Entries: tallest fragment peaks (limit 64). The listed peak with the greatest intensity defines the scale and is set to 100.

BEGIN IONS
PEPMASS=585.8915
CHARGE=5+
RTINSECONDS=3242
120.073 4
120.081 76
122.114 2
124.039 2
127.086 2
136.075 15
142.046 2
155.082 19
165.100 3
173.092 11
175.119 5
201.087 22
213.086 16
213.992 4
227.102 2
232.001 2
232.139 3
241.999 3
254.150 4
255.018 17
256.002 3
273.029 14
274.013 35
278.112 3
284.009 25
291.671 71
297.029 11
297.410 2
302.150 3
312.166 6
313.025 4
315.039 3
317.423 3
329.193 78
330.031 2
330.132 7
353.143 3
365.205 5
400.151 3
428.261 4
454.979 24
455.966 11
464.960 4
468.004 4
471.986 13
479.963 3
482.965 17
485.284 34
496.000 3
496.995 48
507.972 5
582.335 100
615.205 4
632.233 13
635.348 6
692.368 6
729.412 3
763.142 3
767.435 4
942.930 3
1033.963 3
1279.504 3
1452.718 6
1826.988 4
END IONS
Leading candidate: AEEMGNPDASYNLGVLHLDGIFPGVPGR
Estimated probability: 90%
Modifications: none
Elemental formula: C129H197N35O41S
Error: +2.9 ppm
Share of listed intensity explained: 63%
From protein: Protein sel-1 homolog 3 (SEL1L3, Q68CR1)
Residues: 790-817
Observed mass: 2924.421 Da
Fragment annotation: 120.08: Imm-F; 127.09: internal PG-CO; 136.08: Imm-Y; 155.08: internal PG; 165.10: y3++; 173.09: a2+; 175.12: y1+; 201.09: b2+; 213.09: internal PD; 232.14: y2+; 254.15: internal PGV; 278.11: internal YN; 291.67: y6++; 302.15: internal FPG; 312.17: y3-NH3+; 329.19: y3+; 330.13: b3+; 365.21: y7++; 428.26: y4+; 485.28: y5+; 582.34: y6+; 615.21: b6-NH3+; 632.23: b6+; 729.41: y7+; 767.44: y15++; 1033.96: b20-NH3++; 1279.50: b12+

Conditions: The sample was sourced from Homo sapiens. The protease here was trypsin. Fragmentation mode: HCD.